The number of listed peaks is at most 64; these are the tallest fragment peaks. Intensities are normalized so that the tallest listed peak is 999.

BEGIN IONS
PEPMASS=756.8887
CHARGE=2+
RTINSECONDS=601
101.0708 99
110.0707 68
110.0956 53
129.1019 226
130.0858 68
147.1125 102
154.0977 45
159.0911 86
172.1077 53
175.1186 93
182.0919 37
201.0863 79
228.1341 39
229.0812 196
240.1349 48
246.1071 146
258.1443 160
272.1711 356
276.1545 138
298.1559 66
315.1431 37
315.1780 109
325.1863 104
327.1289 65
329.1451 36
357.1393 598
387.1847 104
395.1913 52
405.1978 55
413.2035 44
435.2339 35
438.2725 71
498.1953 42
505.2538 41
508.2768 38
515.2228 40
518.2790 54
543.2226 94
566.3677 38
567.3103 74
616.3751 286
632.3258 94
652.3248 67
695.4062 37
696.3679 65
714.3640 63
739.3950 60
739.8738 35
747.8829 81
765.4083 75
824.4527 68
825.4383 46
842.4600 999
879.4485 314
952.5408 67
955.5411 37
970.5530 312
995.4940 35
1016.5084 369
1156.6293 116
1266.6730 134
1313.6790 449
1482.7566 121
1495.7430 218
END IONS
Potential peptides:
1) QAPSLHNLFAVC[Carbamidomethyl]R [very strong, 99%]
Modifications: carbamidomethylation on C12
Calculated mass: 1511.7667 Da
Explained intensity: 22%
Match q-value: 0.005
Neutral mass: 1511.763 Da
Stretches of unproven order: Q1-A2, P3-L5, A10-C12
Interpreted peaks:
- a1+, 101.0708
- imm(H), 110.0707
- a2+, 172.1077
- y1+, 175.1186
- b2-H2O+, 182.0919
- internal PSLH, 435.2339
- y4+, 505.2538
- y5+, 652.3248
- parent-H2O++, 747.8829
- y6+, 765.4083
- y7+, 879.4485
- y8+, 1016.5084
- y11+, 1313.6790

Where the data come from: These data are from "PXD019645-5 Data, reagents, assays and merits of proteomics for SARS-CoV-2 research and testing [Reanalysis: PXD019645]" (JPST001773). Protein cleavage by trypsin. Acquisition instrument: Orbitrap Fusion Lumos.